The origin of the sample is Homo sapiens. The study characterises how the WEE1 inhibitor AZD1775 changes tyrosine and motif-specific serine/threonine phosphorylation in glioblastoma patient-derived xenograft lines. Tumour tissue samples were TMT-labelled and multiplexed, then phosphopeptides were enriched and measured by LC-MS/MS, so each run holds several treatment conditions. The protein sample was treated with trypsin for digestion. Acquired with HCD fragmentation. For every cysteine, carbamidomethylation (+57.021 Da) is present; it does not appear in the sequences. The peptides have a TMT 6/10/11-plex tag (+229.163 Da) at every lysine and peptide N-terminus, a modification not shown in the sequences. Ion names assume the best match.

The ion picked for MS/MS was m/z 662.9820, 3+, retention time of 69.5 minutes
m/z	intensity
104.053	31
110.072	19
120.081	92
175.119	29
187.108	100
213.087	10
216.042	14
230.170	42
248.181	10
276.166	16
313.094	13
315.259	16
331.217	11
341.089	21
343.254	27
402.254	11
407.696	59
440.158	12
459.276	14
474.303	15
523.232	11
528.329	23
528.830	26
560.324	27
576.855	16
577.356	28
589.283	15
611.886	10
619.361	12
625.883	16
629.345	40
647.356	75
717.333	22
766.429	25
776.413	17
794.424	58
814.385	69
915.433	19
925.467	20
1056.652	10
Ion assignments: {"imm. M": 104.05, "imm. F": 120.08, "y1": 175.12, "imm. Y(ph)": 216.04, "intact tag": 230.17, "y2": 276.17, "int(PY(ph)-CO)": 313.09, "b1": 331.22, "int(PY(ph))": 341.09, "b2": 402.25, "y6++": 407.70, "int(PY(ph)V)": 440.16, "b3": 459.28, "y4": 474.30, "b4": 560.32, "a5": 619.36, "b5-H2O": 629.35, "b5": 647.36, "y5": 717.33, "a6": 766.43, "b6-H2O": 776.41, "b6": 794.42, "y6": 814.39, "y7": 915.43, "b7": 925.47}
Best hit: TAGTSFMM(ox)TPY(ph)VVTR
Confidence: 0.95
Modified residues: oxidation on M8 and phosphorylation on Y11
Molecular formula: C81[13C]4H137N19[15N]O28PS2
Calculated monoisotopic mass: 1985.9195 Da
Explained intensity: 69%
Bond coverage: 13 of 14
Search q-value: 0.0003
Observed mass: 1985.924 Da
Order taken from the database: none